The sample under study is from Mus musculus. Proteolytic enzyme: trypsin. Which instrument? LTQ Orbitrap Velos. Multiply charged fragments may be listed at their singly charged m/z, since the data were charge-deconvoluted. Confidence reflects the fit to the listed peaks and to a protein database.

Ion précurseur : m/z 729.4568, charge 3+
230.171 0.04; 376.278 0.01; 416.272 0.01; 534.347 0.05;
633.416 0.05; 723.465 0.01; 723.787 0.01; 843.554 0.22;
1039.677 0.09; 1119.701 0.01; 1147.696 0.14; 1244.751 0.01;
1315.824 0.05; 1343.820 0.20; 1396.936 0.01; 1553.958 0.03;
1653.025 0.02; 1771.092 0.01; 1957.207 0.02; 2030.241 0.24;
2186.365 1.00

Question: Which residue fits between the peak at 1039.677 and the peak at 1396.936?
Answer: The gap amounts to 357.259; the matching residue is lysine (K) with a TMT 6/10/11-plex tag at residue mass 357.258.

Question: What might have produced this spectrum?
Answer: (tmt)-SVSC(pam)LK(tmt)PVPIVGTK(tmt)
Conf.: near certain, 99%
Not ruled out: none found

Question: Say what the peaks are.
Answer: 2186.37 -> precursor | 843.55 -> y6 | 1343.82 -> b8 | 1147.70 -> b6 | 1039.68 -> y8 | 1315.82 -> a8 | 534.35 -> y3 | 633.42 -> y4 | 230.17 -> tag ion | 1553.96 -> b10 | 1653.03 -> b11 | 1771.09 -> y12 | 723.79 -> precursor-NH3+++ | 1244.75 -> b7 | 1119.70 -> a6 | 376.28 -> y1 | 1396.94 -> y9 | 416.27 -> b2

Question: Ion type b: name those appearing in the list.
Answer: b2, b6, b7, b8, b10 and b11.

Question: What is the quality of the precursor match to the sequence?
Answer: Computed m/z 729.4565, giving +0.4 ppm error.

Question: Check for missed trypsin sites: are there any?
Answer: No missed cleavages.

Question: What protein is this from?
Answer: Saccharopine dehydrogenase-like oxidoreductase (Sccpdh, Q8R127), residues 215 to 228.